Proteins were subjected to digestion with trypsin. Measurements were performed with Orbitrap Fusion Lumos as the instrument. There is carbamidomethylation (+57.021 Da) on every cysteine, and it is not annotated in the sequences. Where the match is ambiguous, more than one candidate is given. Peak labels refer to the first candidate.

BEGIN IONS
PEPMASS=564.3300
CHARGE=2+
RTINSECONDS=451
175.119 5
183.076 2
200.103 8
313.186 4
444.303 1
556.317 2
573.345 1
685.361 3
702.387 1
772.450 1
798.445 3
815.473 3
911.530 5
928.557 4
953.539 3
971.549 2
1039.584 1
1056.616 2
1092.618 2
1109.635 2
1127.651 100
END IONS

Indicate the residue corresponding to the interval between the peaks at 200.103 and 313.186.
The difference is 113.083, which corresponds to leucine or isoleucine (L/I), residue mass 113.084.

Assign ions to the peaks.
175.119	y1 +R
444.303	y3 +LR
573.345	y4 +E
702.387	y5 +E
815.473	y6 +L
928.557	y7 +L
1056.616	y8 +Q
200.103	b2 +AQ
313.186	b3 +L
953.539	b8
556.317	y4-NH3
685.361	y5-NH3
798.445	y6-NH3
911.530	y7-NH3
1039.584	y8-NH3
183.076	b2-NH3
1127.651	prec

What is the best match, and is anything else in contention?
AQLLEELRR
Certainty: 99%